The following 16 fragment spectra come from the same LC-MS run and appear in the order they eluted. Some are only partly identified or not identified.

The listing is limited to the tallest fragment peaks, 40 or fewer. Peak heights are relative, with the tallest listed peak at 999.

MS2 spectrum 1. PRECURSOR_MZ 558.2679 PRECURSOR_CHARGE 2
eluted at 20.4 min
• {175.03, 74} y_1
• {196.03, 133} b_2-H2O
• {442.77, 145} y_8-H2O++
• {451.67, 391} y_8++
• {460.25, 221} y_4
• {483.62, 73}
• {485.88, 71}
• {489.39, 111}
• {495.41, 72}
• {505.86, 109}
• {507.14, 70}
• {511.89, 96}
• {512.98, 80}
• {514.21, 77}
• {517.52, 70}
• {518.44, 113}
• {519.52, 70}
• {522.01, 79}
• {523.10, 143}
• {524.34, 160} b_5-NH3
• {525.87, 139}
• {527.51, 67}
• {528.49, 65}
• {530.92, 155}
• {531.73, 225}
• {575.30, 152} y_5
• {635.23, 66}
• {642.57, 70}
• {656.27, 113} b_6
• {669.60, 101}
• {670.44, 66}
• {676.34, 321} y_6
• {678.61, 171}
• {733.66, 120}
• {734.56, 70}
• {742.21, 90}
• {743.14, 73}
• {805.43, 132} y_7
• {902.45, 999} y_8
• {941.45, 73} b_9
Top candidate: [Formyl]-GKPETDAVDR
Confidence: 0.80
Lower-ranked matches: GK[Formyl]PETDAVDR [0.05]; other [0.15]

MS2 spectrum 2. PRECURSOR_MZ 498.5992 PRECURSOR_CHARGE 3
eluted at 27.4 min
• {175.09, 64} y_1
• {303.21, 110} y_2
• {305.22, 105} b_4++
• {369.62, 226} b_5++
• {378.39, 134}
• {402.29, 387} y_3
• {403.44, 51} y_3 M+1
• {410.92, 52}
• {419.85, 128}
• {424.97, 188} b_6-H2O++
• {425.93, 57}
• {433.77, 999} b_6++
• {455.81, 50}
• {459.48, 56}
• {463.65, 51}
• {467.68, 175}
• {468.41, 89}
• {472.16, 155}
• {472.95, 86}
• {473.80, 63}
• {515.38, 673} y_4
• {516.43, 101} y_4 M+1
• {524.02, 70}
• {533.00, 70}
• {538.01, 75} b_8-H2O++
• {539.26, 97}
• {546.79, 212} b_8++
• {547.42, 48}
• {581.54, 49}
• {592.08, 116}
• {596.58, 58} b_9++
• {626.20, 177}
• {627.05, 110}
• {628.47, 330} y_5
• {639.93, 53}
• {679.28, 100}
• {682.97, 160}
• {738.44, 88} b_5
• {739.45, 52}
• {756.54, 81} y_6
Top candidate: H[Carbamidomethyl]REEEQLLVQR
Confidence: 0.20
Lower-ranked matches: HRE[Carbamidomethyl]EEQLLVQR [0.20]; HREE[Carbamidomethyl]EQLLVQR [0.20]; [Carbamidomethyl]-HREEEQLLVQR [0.10]; other [0.30]

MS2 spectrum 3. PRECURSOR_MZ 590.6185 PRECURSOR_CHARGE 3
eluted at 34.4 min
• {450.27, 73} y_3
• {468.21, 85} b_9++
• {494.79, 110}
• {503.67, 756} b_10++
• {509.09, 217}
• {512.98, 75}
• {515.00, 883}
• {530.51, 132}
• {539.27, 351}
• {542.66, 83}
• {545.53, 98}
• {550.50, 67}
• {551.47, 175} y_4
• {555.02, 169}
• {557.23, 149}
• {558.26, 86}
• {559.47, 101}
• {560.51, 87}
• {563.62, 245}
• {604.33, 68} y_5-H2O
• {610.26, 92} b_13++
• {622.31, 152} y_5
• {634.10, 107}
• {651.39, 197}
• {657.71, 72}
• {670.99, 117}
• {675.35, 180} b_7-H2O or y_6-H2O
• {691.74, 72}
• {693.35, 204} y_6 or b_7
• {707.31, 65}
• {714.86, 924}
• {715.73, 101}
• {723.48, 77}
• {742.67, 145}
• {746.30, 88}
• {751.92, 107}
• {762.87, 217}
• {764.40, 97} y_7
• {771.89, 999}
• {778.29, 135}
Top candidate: [Formyl]-TGSQHGPQNAAAATFQR
Confidence: 0.35
Lower-ranked matches: other [0.65]

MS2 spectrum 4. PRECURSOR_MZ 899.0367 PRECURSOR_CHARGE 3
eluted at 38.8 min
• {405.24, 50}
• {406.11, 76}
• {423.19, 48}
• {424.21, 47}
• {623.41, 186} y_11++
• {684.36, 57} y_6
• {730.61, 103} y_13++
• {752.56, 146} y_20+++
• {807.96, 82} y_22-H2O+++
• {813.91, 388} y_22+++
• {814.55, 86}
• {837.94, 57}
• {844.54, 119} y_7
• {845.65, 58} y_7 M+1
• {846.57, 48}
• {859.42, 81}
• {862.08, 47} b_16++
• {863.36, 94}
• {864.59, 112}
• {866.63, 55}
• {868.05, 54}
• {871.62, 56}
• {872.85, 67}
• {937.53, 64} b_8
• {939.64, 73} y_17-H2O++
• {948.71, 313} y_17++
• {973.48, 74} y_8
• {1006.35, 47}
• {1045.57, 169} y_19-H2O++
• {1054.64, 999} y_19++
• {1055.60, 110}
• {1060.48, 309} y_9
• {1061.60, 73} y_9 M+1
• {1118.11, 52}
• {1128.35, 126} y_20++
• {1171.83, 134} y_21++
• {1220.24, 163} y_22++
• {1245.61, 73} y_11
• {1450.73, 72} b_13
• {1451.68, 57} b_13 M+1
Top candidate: [Formyl]-NNPSFPDHPSDVDGKSEC[Carbamidomethyl]SYSGDR
Confidence: 0.85
Lower-ranked matches: other [0.15]

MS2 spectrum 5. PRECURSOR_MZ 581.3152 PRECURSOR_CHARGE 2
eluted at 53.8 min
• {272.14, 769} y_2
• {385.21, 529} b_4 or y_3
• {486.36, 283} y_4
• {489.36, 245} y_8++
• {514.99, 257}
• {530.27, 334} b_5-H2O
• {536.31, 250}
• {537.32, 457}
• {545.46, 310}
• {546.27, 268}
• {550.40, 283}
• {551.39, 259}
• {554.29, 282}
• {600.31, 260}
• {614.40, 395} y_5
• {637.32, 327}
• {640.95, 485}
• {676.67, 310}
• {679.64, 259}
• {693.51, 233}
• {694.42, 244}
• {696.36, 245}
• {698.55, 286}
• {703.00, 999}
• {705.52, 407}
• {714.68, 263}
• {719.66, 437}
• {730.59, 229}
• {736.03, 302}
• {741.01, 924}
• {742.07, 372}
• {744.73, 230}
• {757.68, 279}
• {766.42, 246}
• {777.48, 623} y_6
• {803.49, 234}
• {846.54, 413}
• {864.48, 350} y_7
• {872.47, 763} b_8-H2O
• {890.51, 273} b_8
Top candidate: [Formyl]-GVISYQTLPR
Confidence: 0.60
Lower-ranked matches: other [0.40]

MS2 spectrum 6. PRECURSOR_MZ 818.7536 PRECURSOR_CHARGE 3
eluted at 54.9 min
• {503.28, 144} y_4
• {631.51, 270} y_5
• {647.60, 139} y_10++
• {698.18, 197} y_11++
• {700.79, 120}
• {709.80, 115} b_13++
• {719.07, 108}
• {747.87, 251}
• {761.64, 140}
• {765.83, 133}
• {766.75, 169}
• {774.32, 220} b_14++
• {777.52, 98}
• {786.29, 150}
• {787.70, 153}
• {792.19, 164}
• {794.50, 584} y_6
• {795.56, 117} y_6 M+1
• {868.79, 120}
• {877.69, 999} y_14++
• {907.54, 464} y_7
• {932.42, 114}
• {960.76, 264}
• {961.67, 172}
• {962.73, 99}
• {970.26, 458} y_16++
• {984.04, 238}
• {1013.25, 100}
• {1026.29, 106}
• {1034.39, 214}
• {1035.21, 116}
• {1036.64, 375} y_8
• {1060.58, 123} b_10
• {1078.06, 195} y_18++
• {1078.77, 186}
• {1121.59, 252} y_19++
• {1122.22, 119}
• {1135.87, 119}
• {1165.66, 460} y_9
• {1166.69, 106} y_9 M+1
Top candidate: [Formyl]-ALSSEGKPYVTKEELYQNLTR
Confidence: 0.75
Lower-ranked matches: other [0.25]

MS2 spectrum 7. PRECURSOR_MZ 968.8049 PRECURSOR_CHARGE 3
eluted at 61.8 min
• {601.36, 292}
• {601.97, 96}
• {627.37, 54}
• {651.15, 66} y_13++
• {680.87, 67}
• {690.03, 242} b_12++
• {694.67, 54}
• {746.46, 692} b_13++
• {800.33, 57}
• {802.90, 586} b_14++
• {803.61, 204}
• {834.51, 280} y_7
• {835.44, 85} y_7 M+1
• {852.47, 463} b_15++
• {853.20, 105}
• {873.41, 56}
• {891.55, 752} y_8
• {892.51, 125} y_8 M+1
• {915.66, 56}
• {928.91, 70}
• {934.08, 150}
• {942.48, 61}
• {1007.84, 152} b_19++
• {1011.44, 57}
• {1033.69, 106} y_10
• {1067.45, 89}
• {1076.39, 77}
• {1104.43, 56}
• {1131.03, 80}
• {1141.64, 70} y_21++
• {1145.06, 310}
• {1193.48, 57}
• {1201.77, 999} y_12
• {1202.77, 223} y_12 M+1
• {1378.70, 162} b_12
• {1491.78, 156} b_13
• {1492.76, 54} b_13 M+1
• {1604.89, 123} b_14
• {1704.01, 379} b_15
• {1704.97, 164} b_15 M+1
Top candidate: [Formyl]-YAASDSEPERDELLVPAAAGPYATVQR
Confidence: 0.25
Lower-ranked matches: YAAS[Formyl]DSEPERDELLVPAAAGPYATVQR [0.05]; YAASDS[Formyl]EPERDELLVPAAAGPYATVQR [0.05]; other [0.65]

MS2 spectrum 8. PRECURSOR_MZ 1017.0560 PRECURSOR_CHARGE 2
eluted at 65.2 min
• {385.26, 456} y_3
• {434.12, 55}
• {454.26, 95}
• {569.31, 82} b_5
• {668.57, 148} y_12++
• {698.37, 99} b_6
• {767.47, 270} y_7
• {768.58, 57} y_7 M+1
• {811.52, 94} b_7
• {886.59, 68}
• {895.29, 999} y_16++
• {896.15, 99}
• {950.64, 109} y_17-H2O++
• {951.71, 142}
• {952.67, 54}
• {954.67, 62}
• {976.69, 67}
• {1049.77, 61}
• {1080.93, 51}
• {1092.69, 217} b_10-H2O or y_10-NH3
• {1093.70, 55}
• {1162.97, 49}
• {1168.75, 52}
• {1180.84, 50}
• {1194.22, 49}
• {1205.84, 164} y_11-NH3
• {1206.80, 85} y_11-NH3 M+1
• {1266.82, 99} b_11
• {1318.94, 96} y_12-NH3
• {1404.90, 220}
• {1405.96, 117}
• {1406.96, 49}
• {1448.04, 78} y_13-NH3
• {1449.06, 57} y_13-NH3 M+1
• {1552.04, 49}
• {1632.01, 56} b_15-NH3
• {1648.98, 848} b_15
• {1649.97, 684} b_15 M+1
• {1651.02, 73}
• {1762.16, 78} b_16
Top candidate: [Formyl]-SEPQVEIIVSRPIGDIPR
Confidence: 0.35
Lower-ranked matches: other [0.65]

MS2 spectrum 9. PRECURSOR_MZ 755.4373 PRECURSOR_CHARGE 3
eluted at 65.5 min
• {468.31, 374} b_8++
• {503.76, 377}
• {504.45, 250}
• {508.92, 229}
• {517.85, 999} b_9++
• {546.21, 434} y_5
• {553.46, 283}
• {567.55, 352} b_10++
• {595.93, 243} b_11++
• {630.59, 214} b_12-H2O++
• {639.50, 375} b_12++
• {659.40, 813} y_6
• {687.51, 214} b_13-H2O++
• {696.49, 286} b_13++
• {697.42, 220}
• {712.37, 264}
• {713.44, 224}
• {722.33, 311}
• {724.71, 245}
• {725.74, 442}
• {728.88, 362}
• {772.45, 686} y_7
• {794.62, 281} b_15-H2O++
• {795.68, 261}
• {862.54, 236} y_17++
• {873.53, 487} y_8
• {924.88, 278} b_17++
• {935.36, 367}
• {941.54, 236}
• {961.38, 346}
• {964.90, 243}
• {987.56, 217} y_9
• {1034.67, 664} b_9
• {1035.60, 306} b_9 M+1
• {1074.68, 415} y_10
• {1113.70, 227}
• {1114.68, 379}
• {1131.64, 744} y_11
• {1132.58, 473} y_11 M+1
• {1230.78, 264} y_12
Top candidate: [Formyl]-IKDRLPLAVVGSNTIIEVNGK
Confidence: 0.80
Lower-ranked matches: IK[Formyl]DRLPLAVVGSNTIIEVNGK [0.05]

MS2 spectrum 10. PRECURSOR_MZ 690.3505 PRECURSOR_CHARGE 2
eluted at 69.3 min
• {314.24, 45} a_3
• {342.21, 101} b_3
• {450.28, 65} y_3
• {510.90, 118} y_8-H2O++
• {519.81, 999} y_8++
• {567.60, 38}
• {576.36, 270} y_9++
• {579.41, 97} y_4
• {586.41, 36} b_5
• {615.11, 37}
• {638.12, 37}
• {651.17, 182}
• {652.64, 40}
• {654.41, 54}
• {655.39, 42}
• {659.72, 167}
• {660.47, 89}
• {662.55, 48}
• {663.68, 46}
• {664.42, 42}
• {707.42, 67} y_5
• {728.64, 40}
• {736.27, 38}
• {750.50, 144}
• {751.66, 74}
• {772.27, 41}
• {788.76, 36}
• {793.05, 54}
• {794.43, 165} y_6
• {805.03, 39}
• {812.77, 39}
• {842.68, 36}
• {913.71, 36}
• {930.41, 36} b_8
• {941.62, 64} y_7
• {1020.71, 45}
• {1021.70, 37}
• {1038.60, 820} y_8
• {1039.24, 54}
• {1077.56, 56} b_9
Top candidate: [Formyl]-TVLPFSQEFQR
Confidence: 0.85
Lower-ranked matches: other [0.15]

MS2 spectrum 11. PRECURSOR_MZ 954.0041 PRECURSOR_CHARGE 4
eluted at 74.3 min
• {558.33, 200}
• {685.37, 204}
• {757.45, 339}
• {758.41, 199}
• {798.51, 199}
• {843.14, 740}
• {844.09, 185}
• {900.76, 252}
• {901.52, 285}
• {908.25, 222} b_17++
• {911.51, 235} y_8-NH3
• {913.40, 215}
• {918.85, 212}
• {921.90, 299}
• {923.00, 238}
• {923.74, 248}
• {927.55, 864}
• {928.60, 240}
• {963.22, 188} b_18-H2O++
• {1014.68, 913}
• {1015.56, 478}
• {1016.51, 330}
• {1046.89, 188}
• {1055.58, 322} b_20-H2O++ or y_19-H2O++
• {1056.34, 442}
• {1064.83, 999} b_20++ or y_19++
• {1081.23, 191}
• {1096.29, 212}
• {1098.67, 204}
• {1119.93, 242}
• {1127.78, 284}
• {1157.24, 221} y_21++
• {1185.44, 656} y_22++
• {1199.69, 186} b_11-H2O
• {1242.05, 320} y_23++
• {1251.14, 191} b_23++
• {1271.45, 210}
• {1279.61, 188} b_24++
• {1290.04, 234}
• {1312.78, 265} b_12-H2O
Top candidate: QLTIFNSQATIIIGGKEQGQPFQGQLSGLYYN[Deamidated]GLK
Confidence: 0.35
Lower-ranked matches: QLTIFNSQATIIIGGKEQ[Deamidated]GQPFQGQLSGLYYNGLK [0.10]; QLTIFNSQATIIIGGKEQGQPFQGQLSGLYYNGLK as its M+1 isotope [0.10]; QLTIFNSQATIIIGGKEQGQ[Deamidated]PFQGQLSGLYYNGLK [0.10]; other [0.35]

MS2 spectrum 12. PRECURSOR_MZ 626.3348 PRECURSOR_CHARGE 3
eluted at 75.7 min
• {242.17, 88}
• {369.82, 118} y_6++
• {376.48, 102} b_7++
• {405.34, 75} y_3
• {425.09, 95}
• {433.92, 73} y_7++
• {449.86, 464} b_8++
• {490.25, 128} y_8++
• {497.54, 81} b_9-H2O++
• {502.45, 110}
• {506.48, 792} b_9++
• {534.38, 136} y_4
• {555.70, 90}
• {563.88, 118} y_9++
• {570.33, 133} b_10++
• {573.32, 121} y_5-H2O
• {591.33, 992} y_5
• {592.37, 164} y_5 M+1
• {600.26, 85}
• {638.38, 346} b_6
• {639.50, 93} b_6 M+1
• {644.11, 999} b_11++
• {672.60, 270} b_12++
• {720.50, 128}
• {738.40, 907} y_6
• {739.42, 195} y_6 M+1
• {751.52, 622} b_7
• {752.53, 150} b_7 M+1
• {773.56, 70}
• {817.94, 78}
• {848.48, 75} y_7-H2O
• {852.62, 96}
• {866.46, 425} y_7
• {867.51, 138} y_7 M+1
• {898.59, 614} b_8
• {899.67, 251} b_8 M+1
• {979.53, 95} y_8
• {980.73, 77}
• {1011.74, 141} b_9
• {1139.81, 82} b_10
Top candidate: [Formyl]-LRSPGVLFLQFGEETR
Confidence: 0.60
Lower-ranked matches: LRS[Formyl]PGVLFLQFGEETR [0.10]; other [0.30]

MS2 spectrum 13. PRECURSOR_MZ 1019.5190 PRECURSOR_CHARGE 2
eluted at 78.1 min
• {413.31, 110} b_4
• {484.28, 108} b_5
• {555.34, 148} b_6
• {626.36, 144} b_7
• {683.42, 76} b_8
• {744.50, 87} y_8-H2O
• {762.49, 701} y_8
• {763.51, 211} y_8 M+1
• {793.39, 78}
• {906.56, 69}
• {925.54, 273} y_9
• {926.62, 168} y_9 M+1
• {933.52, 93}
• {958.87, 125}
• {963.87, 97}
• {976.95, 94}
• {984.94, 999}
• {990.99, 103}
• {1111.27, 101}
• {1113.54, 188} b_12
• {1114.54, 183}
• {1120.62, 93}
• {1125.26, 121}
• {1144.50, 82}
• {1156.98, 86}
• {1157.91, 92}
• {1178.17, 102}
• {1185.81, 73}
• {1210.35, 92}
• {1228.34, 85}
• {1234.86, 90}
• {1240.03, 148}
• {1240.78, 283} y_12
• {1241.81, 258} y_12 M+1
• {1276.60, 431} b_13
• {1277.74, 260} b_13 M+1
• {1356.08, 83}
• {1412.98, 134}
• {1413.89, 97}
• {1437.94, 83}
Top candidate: [Formyl]-LSLAAAAGDPFAYPGAGGLYK
Confidence: 0.40
Lower-ranked matches: other [0.60]

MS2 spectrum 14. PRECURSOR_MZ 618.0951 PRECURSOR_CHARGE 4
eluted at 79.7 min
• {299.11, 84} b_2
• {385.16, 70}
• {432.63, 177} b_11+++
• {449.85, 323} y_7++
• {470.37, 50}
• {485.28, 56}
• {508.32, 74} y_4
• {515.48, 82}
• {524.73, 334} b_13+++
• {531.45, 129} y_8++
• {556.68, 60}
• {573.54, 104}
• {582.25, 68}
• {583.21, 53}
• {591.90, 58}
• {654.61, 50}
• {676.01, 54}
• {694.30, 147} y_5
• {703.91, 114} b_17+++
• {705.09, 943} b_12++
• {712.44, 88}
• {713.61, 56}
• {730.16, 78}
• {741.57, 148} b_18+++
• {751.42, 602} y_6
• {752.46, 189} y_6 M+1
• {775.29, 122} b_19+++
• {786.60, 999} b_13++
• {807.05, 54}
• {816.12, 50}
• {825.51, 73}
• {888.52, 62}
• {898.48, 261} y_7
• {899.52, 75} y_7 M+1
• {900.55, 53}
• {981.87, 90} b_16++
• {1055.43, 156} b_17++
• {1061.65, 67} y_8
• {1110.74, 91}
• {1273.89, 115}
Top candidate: LK[Carbamidomethyl]PGLEKDFLPLYFGWFLTK
Confidence: 0.30
Lower-ranked matches: [Carbamidomethyl]-LKPGLEKDFLPLYFGWFLTK [0.25]; LKPGLEK[Carbamidomethyl]DFLPLYFGWFLTK [0.10]; LKPGLE[Carbamidomethyl]KDFLPLYFGWFLTK [0.05]; other [0.30]

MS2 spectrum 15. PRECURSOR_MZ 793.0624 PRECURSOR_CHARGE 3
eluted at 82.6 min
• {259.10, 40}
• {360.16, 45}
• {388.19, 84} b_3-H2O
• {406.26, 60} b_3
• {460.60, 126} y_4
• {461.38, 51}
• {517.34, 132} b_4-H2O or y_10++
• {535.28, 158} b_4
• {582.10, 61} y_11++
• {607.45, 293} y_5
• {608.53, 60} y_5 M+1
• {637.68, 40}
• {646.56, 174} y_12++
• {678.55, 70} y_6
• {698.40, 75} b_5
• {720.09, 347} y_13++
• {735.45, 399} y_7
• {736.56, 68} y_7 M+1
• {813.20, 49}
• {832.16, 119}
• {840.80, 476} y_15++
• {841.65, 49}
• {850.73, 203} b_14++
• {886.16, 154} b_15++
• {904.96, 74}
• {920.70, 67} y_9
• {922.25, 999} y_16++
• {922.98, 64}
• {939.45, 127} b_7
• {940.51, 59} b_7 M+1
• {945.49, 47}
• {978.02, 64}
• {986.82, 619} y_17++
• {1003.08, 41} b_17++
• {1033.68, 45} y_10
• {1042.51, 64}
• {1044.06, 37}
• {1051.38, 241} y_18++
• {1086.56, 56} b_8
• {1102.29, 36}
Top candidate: [Formyl]-FTEEYQLFEELGKGAFSVVR
Confidence: 0.85
Lower-ranked matches: other [0.15]

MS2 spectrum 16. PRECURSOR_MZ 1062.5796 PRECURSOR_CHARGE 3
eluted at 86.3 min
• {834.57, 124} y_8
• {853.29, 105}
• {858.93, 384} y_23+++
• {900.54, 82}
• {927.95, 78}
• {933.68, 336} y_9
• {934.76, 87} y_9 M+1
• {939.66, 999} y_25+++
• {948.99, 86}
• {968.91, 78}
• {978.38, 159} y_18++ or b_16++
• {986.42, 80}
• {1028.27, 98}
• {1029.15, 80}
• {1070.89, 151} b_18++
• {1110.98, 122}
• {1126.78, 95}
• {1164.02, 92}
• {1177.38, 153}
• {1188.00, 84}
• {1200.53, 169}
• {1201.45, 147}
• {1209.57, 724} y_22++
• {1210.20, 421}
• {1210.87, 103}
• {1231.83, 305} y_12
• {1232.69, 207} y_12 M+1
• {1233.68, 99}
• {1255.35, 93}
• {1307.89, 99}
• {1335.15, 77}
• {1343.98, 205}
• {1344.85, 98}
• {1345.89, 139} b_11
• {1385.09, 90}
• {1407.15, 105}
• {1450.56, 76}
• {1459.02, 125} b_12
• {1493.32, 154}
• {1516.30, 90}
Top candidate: [Formyl]-NLDIERPTYTNLNRLIGQIVSSITASLR
Confidence: 0.35
Lower-ranked matches: other [0.65]

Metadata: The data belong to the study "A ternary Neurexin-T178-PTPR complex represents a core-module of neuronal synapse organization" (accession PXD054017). The study's record names Mus musculus and Rattus norvegicus. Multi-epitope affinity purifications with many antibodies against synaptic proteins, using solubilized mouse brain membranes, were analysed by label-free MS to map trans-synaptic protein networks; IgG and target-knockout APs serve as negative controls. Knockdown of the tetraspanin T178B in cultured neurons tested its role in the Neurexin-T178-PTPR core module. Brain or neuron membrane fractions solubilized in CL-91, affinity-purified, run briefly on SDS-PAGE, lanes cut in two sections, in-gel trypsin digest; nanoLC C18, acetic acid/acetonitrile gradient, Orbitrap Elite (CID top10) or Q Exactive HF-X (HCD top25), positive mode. Sample details: material: brain membrane fraction; treatment: affinity purification with anti-RTN4R; method: Orbitrap Elite, CID top10. Proteolysis: trypsin. The fragment scans are low resolution (about ±0.5 m/z).